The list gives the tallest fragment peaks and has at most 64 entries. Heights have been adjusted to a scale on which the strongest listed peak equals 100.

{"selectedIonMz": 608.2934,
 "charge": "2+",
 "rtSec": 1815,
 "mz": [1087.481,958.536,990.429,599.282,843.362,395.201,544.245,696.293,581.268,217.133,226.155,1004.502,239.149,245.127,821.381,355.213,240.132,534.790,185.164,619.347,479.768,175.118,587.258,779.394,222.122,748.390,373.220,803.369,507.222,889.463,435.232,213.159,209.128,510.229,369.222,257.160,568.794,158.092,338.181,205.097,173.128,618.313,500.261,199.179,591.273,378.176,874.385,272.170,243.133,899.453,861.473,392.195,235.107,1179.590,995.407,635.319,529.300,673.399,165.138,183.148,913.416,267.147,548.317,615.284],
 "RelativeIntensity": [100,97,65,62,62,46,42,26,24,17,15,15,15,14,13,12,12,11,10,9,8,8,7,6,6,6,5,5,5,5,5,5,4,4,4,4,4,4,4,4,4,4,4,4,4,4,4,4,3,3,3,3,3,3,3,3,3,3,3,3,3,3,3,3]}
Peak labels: 175.118 y1, 395.201 y3, 510.229 y4, 581.268 y5, 696.293 y6, 843.362 y7, 990.429 y8, 1087.481 y9, 544.245 y9²⁺, 226.155 b2, 373.220 b3, 635.319 b5, 821.381 b7, 158.092 y1-NH3, 378.176 y3-NH3, 209.128 b2-NH3, 355.213 b3-H2O, 803.369 b7-H2O, 599.282 parent-H2O²⁺, 217.133 internal PF-CO, 245.127 internal PF, 392.195 internal PFF, 507.222 internal PFFD
Suggested sequence: KPFFDADYGR - near certain
Formula: C57H78N14O16
Monoisotopic mass: 1214.5720 Da
Bonds covered: 8 of 9
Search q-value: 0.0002
Neutral mass: 1214.572 Da
Order taken from the database: Y8-G9

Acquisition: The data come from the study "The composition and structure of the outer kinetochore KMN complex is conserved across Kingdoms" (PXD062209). Sample organism: Arabidopsis thaliana. Arabidopsis cell cultures expressing GSrhino-tagged baits; GSrhino affinity pull-down, on-bead tryptic digestion; LC-MS/MS on Q Exactive; NSAF-based filtering against a control AP-MS dataset. The sample: material: cell suspension culture; extract: GSrhino affinity purification, on-bead digest. Protease used: trypsin. Instrument used: Q Exactive.